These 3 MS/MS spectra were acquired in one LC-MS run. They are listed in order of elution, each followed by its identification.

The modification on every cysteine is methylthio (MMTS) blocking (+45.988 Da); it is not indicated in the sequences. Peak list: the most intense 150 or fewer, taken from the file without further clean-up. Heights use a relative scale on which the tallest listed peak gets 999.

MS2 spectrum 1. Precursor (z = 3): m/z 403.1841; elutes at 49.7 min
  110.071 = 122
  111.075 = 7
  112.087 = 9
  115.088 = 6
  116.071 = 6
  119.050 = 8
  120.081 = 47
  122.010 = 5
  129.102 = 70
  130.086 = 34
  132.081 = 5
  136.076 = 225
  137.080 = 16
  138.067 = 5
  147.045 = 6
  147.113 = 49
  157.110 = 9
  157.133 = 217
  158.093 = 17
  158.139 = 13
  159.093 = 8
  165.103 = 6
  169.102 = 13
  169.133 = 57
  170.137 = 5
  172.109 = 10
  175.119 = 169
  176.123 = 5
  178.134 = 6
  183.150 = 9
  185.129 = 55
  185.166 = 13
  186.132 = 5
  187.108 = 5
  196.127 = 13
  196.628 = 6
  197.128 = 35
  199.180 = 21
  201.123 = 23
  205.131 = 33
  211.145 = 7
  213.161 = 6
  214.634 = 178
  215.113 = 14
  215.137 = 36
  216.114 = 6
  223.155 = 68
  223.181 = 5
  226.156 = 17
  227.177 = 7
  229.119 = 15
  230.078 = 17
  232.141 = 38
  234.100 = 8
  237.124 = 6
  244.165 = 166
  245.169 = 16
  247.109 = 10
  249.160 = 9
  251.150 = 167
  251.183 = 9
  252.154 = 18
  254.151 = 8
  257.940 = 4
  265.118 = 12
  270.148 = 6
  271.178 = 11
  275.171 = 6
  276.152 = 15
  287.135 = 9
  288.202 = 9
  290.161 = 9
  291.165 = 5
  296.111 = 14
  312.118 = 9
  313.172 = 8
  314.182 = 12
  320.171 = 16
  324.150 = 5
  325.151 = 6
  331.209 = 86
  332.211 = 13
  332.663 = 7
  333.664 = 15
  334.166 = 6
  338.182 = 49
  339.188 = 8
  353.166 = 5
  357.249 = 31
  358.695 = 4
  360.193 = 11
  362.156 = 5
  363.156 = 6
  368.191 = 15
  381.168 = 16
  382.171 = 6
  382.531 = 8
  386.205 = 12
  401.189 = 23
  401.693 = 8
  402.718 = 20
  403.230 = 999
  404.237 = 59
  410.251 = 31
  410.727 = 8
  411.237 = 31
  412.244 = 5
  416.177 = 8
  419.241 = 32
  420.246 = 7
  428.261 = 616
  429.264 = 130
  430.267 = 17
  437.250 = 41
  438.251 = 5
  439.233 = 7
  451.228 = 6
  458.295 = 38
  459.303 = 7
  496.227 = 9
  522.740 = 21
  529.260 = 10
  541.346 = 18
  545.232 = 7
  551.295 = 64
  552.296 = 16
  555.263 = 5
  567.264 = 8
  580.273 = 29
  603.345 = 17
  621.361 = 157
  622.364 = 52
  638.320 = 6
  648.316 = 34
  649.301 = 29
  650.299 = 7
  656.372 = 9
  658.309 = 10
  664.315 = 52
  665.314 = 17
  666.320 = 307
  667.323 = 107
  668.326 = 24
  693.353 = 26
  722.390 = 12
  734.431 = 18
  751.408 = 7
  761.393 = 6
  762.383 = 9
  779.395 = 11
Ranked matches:
1. YGWHPATVCK [90%]
Interpreted peaks: 110.071 = imm(H) | 111.075 = imm(H) isotope | 129.102 = y1-H2O | 130.086 = y1-NH3 | 136.076 = imm(Y) | 137.080 = imm(Y) isotope | 147.113 = y1 | 159.093 = imm(W) | 296.111 = y2 | 324.150 = y6-NH3++ | 332.663 = y6++ | 401.189 = y7++ | 401.693 = y7++ isotope | 496.227 = y4 | 522.740 = y9++ | 567.264 = y5 | 664.315 = y6 | 665.314 = y6 isotope

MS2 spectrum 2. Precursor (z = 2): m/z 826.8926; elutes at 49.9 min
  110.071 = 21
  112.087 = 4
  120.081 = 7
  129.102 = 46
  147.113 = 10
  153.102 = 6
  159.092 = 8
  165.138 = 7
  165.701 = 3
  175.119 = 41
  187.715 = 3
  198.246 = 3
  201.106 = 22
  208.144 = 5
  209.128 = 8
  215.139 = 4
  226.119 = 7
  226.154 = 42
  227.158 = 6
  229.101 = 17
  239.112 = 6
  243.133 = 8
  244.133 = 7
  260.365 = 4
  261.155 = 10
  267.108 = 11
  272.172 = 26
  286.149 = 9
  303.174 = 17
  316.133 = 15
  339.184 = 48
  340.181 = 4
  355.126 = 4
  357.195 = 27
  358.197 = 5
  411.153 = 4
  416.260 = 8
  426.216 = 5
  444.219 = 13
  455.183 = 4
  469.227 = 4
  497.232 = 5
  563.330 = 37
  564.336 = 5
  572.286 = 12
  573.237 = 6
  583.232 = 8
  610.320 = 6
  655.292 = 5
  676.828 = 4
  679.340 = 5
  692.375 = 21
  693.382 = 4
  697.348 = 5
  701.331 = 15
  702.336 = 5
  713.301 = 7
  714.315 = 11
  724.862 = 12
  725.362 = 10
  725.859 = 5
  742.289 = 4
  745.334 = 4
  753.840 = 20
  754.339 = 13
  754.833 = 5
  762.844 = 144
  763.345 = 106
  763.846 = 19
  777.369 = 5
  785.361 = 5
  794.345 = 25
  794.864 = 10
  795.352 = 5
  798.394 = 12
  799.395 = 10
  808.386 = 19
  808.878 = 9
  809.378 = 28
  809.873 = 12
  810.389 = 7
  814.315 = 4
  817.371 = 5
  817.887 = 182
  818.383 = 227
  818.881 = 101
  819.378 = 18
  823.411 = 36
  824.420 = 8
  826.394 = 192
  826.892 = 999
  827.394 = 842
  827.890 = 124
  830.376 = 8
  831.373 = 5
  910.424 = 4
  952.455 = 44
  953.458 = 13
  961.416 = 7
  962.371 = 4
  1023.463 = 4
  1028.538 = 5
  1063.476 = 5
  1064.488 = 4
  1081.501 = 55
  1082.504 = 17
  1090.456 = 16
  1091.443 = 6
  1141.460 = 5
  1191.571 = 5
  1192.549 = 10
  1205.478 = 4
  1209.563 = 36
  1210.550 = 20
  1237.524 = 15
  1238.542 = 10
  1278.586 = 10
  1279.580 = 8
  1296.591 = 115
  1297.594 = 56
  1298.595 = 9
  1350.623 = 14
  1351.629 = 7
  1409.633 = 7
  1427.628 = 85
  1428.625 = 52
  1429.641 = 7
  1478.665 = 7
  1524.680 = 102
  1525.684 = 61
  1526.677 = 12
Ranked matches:
1. KPMSQEEMEFIQR [99%]
Interpreted peaks: 112.087 = imm(R-NH3) | 120.081 = imm(F) | 175.119 = y1 | 201.106 = int. PM-CO | 208.144 = b2-H2O | 209.128 = b2-NH3 | 226.154 = b2 | 227.158 = b2 isotope | 229.101 = int. PM | 286.149 = y2-NH3 | 303.174 = y2 | 316.133 = int. PMS | 339.184 = b3-H2O | 357.195 = b3 | 358.197 = b3 isotope | 416.260 = y3 | 426.216 = b4-H2O | 563.330 = y4 | 564.336 = y4 isotope | 572.286 = b5 | 573.237 = int. PMSQE | 692.375 = y5 | 693.382 = y5 isotope | 701.331 = b6 | 702.336 = b6 isotope | 714.315 = y11++ | 753.840 = y12-H2O++ | 754.339 = y12-H2O++ isotope | 762.844 = y12++ | 763.345 = y12++ isotope | 763.846 = y12++ 2nd isotope | 817.887 = precursor-H2O++ | 818.383 = precursor-NH3++ | 818.881 = precursor-NH3++ isotope | 819.378 = precursor-NH3++ 2nd isotope | 823.411 = y6 | 824.420 = y6 isotope | 826.892 = precursor++ | 827.394 = precursor++ isotope | 827.890 = precursor++ 2nd isotope | 830.376 = b7 | 831.373 = b7 isotope | 952.455 = y7 | 953.458 = y7 isotope | 961.416 = b8 | 1063.476 = y8-H2O | 1064.488 = y8-H2O isotope | 1081.501 = y8 | 1082.504 = y8 isotope | 1090.456 = b9 | 1209.563 = y9 | 1237.524 = b10 | 1278.586 = y10-H2O | 1279.580 = y10-H2O isotope | 1296.591 = y10 | 1297.594 = y10 isotope | 1298.595 = y10 2nd isotope | 1350.623 = b11 | 1351.629 = b11 isotope | 1409.633 = y11-H2O | 1427.628 = y11 | 1428.625 = y11 isotope | 1429.641 = y11 2nd isotope | 1478.665 = b12 | 1524.680 = y12 | 1525.684 = y12 isotope | 1526.677 = y12 2nd isotope

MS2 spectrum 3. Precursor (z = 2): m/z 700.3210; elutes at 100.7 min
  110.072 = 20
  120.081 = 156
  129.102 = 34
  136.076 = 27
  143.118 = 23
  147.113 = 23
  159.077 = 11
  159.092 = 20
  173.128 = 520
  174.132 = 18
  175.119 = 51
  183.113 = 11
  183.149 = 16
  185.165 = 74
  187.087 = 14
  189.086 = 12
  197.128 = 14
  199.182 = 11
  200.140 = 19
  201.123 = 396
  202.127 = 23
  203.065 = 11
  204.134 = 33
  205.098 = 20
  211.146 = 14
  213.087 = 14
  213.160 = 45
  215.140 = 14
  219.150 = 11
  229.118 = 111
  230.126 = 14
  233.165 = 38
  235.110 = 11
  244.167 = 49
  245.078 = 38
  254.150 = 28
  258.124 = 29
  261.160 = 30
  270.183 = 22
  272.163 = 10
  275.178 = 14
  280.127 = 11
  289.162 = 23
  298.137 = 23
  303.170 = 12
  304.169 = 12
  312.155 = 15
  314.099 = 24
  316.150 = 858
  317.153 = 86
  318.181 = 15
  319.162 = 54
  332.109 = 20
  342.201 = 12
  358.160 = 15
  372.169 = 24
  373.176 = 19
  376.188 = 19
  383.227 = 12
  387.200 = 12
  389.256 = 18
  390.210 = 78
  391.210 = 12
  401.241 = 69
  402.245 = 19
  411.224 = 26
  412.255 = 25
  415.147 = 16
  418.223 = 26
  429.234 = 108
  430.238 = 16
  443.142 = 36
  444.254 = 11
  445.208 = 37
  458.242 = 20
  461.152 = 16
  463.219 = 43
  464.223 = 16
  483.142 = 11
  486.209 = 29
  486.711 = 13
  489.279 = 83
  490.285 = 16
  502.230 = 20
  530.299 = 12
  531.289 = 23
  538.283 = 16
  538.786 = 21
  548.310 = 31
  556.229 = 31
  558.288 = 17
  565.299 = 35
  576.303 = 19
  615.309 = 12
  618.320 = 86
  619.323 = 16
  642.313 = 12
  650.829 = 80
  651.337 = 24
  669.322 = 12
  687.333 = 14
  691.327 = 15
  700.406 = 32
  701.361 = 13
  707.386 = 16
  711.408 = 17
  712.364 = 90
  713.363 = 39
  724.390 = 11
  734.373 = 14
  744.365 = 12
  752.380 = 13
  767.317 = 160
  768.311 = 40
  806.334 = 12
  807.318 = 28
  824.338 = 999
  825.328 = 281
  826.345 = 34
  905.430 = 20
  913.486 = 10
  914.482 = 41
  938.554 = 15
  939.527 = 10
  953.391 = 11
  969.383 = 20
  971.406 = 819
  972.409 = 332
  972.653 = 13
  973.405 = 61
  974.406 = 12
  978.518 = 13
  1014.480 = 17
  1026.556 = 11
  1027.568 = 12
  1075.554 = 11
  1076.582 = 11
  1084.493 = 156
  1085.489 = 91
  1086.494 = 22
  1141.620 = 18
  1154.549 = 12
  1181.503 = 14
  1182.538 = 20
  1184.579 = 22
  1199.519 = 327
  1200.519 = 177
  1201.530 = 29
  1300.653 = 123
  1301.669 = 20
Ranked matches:
1. SLDLFGCEVTNR [99%]
Interpreted peaks: 120.081 = imm(F) | 173.128 = a2 | 174.132 = a2 isotope | 175.119 = y1 | 183.113 = b2-H2O | 201.123 = b2 | 202.127 = b2 isotope | 205.098 = int. FG | 229.118 = int. LD | 233.165 = int. LF-CO | 261.160 = int. LF | 289.162 = y2 | 298.137 = b3-H2O | 316.150 = b3 | 317.153 = b3 isotope | 318.181 = int. LFG | 342.201 = int. LDL | 376.188 = int. DLF | 390.210 = y3 | 391.210 = y3 isotope | 401.241 = a4 | 402.245 = a4 isotope | 411.224 = b4-H2O | 429.234 = b4 | 430.238 = b4 isotope | 486.209 = y8++ | 486.711 = y8++ isotope | 489.279 = y4 | 490.285 = y4 isotope | 548.310 = a5 | 558.288 = b5-H2O | 576.303 = b5 | 615.309 = b6-H2O | 618.320 = y5 | 619.323 = y5 isotope | 767.317 = y6 | 806.334 = y7-H2O | 807.318 = y7-NH3 | 824.338 = y7 | 953.391 = y8-H2O | 971.406 = y8 | 972.409 = y8 isotope | 973.405 = y8 2nd isotope | 974.406 = y8 3rd isotope | 1084.493 = y9 | 1085.489 = y9 isotope | 1086.494 = y9 2nd isotope | 1181.503 = y10-H2O | 1199.519 = y10 | 1200.519 = y10 isotope | 1201.530 = y10 2nd isotope

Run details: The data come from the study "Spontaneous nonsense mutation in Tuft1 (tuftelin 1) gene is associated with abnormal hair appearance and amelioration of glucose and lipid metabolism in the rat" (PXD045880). The sample derives from Rattus norvegicus. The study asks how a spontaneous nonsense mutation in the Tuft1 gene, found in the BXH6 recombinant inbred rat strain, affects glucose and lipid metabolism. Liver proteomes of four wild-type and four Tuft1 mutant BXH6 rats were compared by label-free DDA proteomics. Recorded for this sample: strain: BXH6 recombinant inbred; material: liver; genotype: Tuft1 nonsense mutant. Digestion protease: trypsin. Recorded with HCD fragmentation (instrument: Orbitrap Exploris 480).